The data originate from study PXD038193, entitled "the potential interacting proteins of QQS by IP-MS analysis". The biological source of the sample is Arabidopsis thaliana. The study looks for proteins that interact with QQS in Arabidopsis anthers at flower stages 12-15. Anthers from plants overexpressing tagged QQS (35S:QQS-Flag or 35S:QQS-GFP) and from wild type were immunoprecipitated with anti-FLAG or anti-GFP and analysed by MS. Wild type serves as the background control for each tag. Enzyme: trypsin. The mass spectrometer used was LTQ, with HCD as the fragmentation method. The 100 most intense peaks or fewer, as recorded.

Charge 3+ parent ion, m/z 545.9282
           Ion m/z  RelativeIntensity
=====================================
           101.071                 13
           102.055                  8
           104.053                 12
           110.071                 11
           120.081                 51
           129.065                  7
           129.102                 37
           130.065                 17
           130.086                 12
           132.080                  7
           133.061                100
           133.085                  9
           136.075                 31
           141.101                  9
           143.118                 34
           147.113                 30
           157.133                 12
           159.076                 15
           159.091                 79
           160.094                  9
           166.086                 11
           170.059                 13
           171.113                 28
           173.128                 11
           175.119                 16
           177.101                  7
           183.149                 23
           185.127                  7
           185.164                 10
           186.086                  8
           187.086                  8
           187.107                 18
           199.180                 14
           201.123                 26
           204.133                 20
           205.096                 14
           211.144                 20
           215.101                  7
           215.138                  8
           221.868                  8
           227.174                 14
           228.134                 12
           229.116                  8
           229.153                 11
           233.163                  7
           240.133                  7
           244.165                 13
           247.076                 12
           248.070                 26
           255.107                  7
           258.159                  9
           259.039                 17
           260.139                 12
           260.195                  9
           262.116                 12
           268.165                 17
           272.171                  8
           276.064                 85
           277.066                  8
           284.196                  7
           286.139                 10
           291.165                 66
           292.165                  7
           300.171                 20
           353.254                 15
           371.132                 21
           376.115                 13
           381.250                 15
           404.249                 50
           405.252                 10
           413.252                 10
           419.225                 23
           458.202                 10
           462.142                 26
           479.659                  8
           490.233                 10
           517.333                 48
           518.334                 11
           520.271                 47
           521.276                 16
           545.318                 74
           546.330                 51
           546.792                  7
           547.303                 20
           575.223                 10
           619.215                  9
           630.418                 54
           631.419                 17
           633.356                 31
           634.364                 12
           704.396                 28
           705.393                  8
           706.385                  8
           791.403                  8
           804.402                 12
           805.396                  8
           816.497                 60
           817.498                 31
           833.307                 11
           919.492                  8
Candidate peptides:
#1 MDEWGVDVALTGSQK | 0.99
Chemical formula: C70H110N18O25S
Calculated monoisotopic mass: 1634.7610 Da
Precursor error: +1.1 ppm
Share of listed intensity explained: 20%
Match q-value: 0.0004
Annotated peaks:
101.071: imm. Q
102.055: imm. E
104.053: imm. M
129.102: y1-H2O+
130.086: y1-NH3+
147.113: y1+
159.091: imm. W
160.094: imm. W iso1
247.076: b2+
376.115: b3+
419.225: y4+
520.271: y5+
521.276: y5+ iso1
619.215: b5+
633.356: y6+
634.364: y6+ iso1
704.396: y7+
833.307: b7+
Likely interfering peptide: DC(+57.02)WLIISGK/2 at m/z 546.28, with y2+ 204.133, b2+ 276.064, y3+ 291.165, y4+ 404.249, b3+ 462.142, y5+ 517.333, b4+ 575.223, y6+ 630.418, y7+ 816.497